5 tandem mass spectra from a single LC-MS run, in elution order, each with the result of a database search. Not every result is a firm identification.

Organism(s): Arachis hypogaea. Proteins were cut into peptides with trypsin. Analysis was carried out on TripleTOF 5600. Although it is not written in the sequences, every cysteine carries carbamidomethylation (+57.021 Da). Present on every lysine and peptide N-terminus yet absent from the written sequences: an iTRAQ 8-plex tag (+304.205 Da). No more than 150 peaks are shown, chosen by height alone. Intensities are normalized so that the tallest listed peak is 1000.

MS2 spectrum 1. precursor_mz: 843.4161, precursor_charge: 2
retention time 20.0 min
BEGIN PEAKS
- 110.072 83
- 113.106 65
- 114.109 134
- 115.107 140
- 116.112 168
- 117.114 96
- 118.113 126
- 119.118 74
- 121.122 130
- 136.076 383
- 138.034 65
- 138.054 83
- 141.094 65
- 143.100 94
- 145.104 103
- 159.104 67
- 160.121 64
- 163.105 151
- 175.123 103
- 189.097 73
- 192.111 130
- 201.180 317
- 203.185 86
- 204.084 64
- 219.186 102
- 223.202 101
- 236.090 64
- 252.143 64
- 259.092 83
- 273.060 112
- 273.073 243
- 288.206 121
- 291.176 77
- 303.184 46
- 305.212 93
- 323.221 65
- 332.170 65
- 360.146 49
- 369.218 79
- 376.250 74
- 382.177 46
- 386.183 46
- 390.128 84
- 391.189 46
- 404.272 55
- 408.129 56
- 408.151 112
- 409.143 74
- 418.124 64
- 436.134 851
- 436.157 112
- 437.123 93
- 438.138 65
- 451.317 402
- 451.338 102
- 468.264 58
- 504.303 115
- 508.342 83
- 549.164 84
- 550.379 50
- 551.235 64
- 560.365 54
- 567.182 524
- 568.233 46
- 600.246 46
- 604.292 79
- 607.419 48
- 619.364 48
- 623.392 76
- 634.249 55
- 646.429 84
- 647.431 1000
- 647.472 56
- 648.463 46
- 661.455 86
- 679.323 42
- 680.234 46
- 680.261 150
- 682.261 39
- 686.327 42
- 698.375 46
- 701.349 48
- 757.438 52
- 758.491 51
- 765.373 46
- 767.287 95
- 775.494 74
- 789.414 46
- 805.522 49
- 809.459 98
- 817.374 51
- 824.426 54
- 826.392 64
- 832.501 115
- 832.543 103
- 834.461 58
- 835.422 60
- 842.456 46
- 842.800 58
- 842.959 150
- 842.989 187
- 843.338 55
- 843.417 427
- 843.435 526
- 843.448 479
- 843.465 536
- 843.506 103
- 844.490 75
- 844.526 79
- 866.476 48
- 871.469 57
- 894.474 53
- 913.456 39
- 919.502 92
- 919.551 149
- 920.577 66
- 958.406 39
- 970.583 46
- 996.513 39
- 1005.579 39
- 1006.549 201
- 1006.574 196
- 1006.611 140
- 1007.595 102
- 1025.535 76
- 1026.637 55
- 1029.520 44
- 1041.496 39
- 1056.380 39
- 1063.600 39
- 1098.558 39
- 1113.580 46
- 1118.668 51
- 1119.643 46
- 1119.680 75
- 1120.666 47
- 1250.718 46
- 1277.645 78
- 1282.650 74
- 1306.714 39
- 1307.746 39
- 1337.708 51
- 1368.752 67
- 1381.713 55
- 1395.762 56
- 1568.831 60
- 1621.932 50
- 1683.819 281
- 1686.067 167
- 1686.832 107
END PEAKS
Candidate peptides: no peptide assigned

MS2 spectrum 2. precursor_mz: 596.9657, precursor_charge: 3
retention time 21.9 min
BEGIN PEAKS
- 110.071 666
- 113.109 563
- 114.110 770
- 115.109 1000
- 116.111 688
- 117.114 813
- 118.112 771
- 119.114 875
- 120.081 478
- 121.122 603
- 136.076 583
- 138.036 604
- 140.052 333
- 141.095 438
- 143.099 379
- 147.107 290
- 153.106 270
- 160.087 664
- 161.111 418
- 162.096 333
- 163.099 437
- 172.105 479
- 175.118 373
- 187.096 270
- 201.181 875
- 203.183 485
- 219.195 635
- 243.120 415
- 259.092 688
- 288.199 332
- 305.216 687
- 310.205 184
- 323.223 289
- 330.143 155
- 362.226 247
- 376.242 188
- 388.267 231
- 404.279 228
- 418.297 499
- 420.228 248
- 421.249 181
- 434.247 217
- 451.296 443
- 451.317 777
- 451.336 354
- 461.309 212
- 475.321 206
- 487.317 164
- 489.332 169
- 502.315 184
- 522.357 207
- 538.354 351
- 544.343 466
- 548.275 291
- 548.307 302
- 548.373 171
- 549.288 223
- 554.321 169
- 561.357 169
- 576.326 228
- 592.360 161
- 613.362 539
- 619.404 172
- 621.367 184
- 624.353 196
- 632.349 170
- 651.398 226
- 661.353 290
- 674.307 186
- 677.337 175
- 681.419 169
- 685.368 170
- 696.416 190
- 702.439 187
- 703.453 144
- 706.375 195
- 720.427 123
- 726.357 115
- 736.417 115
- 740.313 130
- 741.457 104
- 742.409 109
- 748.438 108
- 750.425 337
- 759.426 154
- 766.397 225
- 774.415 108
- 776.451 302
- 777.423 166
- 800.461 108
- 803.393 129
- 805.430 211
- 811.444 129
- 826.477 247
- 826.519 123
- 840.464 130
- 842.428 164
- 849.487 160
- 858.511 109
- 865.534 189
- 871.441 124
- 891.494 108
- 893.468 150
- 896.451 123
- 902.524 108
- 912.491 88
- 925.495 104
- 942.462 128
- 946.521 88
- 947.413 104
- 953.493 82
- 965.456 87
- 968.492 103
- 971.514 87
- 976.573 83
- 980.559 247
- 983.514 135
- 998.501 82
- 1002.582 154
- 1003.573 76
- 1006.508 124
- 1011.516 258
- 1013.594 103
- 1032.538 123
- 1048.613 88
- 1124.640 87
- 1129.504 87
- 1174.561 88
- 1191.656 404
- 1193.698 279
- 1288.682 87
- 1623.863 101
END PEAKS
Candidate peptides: no confident match

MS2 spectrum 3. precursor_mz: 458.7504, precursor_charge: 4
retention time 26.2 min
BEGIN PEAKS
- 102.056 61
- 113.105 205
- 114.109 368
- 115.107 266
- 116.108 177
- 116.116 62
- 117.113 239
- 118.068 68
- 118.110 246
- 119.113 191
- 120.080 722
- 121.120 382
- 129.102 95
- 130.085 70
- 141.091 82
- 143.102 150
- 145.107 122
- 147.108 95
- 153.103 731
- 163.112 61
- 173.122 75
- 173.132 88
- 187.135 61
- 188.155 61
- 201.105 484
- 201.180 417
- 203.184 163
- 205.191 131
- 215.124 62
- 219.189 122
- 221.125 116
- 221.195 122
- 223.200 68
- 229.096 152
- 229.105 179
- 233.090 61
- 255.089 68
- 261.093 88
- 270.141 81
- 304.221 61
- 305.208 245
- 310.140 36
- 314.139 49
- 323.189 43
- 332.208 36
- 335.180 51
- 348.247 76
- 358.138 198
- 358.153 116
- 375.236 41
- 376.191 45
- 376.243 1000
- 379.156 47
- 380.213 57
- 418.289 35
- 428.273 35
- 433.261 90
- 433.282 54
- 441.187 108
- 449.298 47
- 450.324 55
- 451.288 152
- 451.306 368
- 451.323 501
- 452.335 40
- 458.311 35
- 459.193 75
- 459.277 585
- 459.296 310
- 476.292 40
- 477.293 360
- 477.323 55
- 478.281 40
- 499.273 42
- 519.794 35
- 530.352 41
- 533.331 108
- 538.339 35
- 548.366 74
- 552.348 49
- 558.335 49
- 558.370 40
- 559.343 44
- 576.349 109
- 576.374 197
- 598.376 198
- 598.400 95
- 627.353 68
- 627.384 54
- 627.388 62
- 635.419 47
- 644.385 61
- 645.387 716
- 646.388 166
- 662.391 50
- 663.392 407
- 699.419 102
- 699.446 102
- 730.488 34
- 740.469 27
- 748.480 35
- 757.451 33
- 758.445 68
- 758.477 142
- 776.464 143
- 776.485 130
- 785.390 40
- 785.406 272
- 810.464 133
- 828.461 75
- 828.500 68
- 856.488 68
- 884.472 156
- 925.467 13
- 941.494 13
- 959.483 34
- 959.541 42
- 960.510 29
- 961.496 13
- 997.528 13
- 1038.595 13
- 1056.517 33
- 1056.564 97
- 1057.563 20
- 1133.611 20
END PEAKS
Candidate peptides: none found

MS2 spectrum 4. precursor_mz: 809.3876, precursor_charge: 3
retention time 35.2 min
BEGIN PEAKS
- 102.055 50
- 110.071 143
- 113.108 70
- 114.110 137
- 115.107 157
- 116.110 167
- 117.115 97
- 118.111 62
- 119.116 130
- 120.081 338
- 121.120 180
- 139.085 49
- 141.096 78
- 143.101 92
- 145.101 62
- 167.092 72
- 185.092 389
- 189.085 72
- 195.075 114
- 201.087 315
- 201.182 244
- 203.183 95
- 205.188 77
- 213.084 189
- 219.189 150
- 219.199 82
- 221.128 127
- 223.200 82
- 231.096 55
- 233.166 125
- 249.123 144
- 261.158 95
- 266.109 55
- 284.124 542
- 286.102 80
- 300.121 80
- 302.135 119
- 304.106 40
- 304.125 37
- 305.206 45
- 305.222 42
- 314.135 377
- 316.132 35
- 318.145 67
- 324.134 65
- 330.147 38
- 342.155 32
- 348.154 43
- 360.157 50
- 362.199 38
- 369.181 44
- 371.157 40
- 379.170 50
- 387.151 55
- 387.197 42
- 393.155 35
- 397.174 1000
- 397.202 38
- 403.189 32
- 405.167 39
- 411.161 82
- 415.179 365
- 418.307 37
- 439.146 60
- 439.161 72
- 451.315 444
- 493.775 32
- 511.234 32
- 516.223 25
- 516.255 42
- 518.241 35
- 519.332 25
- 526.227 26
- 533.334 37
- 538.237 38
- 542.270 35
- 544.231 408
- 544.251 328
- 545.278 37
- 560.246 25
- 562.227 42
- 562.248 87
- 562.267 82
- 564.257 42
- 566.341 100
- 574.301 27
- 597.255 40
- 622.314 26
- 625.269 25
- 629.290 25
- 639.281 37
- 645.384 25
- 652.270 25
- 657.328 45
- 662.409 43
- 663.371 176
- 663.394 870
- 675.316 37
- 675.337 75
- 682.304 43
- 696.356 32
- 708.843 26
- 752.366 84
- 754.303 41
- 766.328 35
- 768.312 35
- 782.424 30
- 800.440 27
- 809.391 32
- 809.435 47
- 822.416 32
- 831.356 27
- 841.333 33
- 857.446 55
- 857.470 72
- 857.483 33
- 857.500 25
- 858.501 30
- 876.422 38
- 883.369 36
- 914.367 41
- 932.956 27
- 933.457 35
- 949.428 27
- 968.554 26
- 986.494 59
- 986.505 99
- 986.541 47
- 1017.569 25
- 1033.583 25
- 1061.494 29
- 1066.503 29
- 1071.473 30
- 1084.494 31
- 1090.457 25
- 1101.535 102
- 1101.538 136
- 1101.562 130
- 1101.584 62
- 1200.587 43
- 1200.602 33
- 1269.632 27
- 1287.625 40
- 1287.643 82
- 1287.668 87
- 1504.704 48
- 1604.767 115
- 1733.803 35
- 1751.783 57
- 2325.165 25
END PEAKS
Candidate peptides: unassigned

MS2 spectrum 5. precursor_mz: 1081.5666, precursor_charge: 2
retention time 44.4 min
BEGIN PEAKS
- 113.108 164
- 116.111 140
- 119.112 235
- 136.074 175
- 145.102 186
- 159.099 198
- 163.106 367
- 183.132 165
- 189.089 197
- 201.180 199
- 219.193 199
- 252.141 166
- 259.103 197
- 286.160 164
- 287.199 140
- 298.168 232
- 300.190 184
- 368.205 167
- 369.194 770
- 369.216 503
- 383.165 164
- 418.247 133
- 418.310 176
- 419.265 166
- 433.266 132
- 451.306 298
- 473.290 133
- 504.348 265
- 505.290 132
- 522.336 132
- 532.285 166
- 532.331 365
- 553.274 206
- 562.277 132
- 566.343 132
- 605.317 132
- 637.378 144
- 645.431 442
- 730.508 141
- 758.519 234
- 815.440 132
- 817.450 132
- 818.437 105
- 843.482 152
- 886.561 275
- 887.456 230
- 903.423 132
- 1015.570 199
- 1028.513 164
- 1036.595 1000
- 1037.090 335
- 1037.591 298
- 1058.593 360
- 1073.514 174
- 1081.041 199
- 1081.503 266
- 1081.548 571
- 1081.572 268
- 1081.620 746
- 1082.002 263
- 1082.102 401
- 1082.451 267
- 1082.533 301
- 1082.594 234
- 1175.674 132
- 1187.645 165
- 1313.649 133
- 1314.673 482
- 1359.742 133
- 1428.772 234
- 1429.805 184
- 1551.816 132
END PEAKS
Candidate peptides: no reliable match